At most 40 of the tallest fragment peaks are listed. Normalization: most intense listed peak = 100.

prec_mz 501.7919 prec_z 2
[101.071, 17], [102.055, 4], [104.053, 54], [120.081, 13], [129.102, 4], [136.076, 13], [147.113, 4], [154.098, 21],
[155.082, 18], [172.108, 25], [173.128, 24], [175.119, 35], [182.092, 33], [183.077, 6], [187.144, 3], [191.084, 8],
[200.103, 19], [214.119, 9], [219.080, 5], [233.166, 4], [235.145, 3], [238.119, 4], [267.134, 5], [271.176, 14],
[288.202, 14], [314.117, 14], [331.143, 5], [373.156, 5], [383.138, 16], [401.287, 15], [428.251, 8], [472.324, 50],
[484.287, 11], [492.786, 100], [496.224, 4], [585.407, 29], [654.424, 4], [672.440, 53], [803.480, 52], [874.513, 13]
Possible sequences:
1) QAMSLAILR (99%)
Modified residues: none
Calculated mass: 1001.5692 Da
Error: +0.1 ppm
Explained intensity: 77%
Bond coverage: 8 of 8
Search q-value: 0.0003
Observed mass: 1001.569 Da
Termini: one end was not made by the enzyme
Order not shown by the fragments: none
Fragment annotation: 492.786 (precursor-H2O²⁺) | 104.053 (Imm-M) | 672.440 (y6) | 803.480 (y7) | 472.324 (y4) | 175.119 (y1) | 182.092 (b2-H2O) | 585.407 (y5) | 172.108 (a2) | 200.103 (b2) | 101.071 (a1) | 401.287 (y3) | 271.176 (y2-NH3) | 288.202 (y2) | 314.117 (b3-NH3) | 874.513 (y8) | 191.084 (int(MS-CO)) | 183.077 (b2-NH3) | 219.080 (int(MS)) | 331.143 (b3) | 654.424 (y6-H2O)

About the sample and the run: Material from Mus musculus was analysed. The sample: material: brain. The sample was digested using trypsin. Acquisition was done on Q Exactive.